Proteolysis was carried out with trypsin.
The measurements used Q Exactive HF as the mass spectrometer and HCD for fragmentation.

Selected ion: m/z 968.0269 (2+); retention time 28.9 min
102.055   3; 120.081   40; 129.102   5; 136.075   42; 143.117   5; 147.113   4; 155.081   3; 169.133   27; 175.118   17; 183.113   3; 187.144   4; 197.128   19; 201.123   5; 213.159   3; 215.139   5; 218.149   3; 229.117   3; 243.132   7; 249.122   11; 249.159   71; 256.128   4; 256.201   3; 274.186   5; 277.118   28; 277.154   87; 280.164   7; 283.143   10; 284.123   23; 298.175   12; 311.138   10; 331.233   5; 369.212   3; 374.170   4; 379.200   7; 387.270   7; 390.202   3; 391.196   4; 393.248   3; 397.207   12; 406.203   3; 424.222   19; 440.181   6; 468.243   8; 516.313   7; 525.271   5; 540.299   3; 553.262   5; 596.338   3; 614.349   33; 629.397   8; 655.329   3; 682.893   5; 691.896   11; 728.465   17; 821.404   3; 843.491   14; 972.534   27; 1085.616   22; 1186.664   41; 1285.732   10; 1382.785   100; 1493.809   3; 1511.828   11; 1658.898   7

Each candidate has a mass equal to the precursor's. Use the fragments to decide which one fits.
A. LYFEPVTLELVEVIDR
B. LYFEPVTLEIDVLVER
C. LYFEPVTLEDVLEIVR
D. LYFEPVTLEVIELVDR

Option: C; peptide: LYFEPVTLEDVLEIVR.

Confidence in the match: confident, 99%
Assigned peaks: y1 (175.118), y2 (274.186), y3 (387.270), y4 (516.313), y5 (629.397), y6 (728.465), y7 (843.491), y8 (972.534), y9 (1085.616), y10 (1186.664), y11 (1285.732), y12 (1382.785), y12^2 (691.896), y13 (1511.828), y14 (1658.898), b2 (277.154), b3 (424.222), b4 (553.262), y12-H2O^2 (682.893), y13-H2O (1493.809), a2 (249.159), a4 (525.271), int(PV-CO) (169.133), int(VT-H2O) (183.113), int(TL-CO) (187.144), int(PV) (197.128), int(VT) (201.123), int(VL) (213.159), int(TL) (215.139), int(LE) (243.132), int(FE-CO) (249.122), int(FE) (277.118), int(PVT-H2O) (280.164), int(YF-CO) (283.143), int(PVT) (298.175), int(YF) (311.138), int(FEP) (374.170), int(YFE) (440.181), int(PVTLE) (540.299), int(PVTLED) (655.329), imm(E) (102.055), imm(F) (120.081), imm(Y) (136.075)